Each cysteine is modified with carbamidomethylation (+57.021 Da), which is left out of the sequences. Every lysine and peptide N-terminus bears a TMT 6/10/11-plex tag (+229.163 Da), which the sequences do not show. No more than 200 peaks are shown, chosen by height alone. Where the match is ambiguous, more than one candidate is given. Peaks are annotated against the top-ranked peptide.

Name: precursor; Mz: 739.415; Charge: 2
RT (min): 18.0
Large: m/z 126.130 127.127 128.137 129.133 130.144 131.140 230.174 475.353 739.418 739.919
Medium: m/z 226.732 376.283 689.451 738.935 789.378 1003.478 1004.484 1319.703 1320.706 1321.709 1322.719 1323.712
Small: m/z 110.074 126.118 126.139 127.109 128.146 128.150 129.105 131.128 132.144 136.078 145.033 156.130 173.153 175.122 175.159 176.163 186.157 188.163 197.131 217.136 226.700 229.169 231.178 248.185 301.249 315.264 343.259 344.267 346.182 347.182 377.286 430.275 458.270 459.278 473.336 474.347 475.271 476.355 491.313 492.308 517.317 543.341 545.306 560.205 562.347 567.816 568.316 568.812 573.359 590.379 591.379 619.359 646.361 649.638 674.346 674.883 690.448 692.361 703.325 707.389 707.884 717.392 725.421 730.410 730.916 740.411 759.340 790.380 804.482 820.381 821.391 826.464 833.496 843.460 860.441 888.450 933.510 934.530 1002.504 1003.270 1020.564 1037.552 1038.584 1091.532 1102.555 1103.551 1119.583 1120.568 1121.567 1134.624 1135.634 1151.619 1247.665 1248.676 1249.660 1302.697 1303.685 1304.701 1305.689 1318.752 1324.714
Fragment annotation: 126.118 reporter ion | 126.130 reporter ion | 127.127 reporter ion | 128.137 reporter ion | 129.133 reporter ion | 130.144 reporter ion | 131.140 reporter ion | 132.144 reporter ion 13C | 230.174 intact tag | 231.178 intact tag 13C | 376.283 y1+ | 377.286 y1+ 13C | 430.275 a2+ | 458.270 b2+ | 459.278 b2+ 13C | 475.353 y2+ | 476.355 y2+ 13C | 545.306 b3+ | 573.359 y3-NH3+ | 590.379 y3+ | 591.379 y3+ 13C | 646.361 a4+ | 674.346 b4+ | 689.451 y4+ | 690.448 y4+ 13C | 730.410 precursor-H2O++ | 730.916 precursor-H2O++ 13C | 739.418 precursor++ | 739.919 precursor++ 13C | 740.411 precursor++ 13C2 | 789.378 b5+ | 790.380 b5+ 13C | 804.482 y5+ | 888.450 b6+ | 1003.478 b7+ | 1004.484 b7+ 13C | 1020.564 y7+ | 1102.555 b8+ | 1103.551 b8+ 13C
Possible identities:
1. PMSEDVDVK (prob. 99%)
Chemical formula: C58[13C]8H110N12[15N]2O21S
Calculated monoisotopic mass: 1476.7900 Da
Bond coverage: 7 of 8
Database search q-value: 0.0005
Stretches of unproven order: P1-M2

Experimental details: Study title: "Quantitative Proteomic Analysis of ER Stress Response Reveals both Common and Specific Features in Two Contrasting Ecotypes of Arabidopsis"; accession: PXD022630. The biological source of the sample is Arabidopsis thaliana. Experimental condition: material: whole seedlings. The protease used was trypsin. Which instrument and fragmentation? Q Exactive and HCD.